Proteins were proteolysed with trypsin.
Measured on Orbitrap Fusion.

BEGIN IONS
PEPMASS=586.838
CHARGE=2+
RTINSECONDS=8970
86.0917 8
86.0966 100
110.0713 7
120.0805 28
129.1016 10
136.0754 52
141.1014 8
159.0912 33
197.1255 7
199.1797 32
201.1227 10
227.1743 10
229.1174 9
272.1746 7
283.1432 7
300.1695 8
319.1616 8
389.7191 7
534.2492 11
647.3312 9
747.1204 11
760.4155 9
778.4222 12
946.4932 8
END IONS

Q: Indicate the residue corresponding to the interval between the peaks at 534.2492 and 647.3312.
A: The difference is 113.0820, which corresponds to leucine or isoleucine (L/I), residue mass 113.0841.

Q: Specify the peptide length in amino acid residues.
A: Its length is 10 residues.

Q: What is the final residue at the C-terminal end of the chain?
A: The residue is lysine (K).

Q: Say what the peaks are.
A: y3 at 319.1616 | y5 at 534.2492 | y6 at 647.3312 | y7 at 760.4155 | y8 at 946.4932 | b2 at 227.1743 | y1-H2O at 129.1016 | a2 at 199.1797 | internal IS at 201.1227 | internal LW-CO at 272.1746 | internal LW at 300.1695 | Imm-L/I at 86.0966 | Imm-W at 159.0912

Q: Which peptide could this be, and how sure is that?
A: ILWLISQGDK, probability 0.99